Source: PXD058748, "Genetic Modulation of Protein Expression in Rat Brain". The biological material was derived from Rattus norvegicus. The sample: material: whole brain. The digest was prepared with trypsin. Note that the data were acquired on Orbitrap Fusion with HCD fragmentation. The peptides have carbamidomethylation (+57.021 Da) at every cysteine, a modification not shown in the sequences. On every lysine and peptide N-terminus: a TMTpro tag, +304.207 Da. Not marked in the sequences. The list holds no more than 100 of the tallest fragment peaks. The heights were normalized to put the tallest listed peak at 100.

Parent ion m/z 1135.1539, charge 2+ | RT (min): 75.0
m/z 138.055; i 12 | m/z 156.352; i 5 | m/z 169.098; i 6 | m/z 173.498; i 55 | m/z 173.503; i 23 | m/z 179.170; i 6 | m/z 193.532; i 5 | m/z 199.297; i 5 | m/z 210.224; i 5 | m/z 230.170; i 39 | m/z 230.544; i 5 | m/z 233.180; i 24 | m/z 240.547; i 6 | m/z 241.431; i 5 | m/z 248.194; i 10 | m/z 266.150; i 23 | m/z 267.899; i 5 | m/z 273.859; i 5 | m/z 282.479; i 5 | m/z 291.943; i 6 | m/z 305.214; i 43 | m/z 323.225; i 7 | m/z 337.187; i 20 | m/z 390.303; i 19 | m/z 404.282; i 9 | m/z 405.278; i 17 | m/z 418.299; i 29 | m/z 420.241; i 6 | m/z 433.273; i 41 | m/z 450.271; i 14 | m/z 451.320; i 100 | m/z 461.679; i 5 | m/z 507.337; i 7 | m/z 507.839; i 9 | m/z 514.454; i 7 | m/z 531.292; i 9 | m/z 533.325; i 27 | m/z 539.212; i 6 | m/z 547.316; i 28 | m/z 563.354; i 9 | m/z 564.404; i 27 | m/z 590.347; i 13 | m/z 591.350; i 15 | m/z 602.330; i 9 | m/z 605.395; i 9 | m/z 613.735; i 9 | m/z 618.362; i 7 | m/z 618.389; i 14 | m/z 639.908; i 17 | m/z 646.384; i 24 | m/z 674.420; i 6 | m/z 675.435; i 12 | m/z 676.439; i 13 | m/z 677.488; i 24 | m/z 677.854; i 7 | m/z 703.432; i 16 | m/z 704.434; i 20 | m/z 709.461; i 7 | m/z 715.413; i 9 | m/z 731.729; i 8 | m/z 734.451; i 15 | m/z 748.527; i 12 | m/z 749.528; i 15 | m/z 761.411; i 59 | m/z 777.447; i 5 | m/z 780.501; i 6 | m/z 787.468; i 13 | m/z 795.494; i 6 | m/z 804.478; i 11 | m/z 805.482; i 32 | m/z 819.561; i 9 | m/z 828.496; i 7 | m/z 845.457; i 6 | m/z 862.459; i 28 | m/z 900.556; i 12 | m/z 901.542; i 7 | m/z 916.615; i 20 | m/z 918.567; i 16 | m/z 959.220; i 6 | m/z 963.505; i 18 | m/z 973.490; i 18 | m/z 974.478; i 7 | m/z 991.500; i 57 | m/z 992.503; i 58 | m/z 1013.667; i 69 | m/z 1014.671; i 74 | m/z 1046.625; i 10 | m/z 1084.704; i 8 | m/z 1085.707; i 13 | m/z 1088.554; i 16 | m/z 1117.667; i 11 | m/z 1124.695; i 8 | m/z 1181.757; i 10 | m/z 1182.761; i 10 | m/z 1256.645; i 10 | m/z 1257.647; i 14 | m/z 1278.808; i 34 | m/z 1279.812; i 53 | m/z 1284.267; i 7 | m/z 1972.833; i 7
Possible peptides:
1) QNVDTEPPAPPAALLK (prob. 99%)
Formula: C90[13C]14H171N21[15N]4O30
Calculated mass: 2268.2975 Da
Protein: Caskin-2 (Caskin2, A6HKQ8)
Position in protein: 1077-1092
Neutral mass: 2268.293 Da
Residues the ladder does not order: none
Labelled peaks:
internal-PPA: 266.150
cleaved tag: 305.214
internal-APPA: 337.187
a1: 405.278
b1: 433.273
internal-PPAAL: 450.271
y1: 451.320
internal-PPAPPA: 531.292
b2: 547.316
internal-PPAALL: 563.354
y2: 564.404
a3: 618.389
y10^2: 639.908
b3: 646.384
y3: 677.488
y11^2: 704.434
y4: 748.527
b4: 761.411
y5: 819.561
b5: 862.459
y6: 916.615
a6: 963.505
b6-H2O: 973.490
b6-NH3: 974.478
b6: 991.500
b6 iso1: 992.503
y7: 1013.667
y7 iso1: 1014.671
y8: 1084.704
b7: 1088.554
y9: 1181.757
y9 iso1: 1182.761
b9: 1256.645
b9 iso1: 1257.647
y10: 1278.808
y10 iso1: 1279.812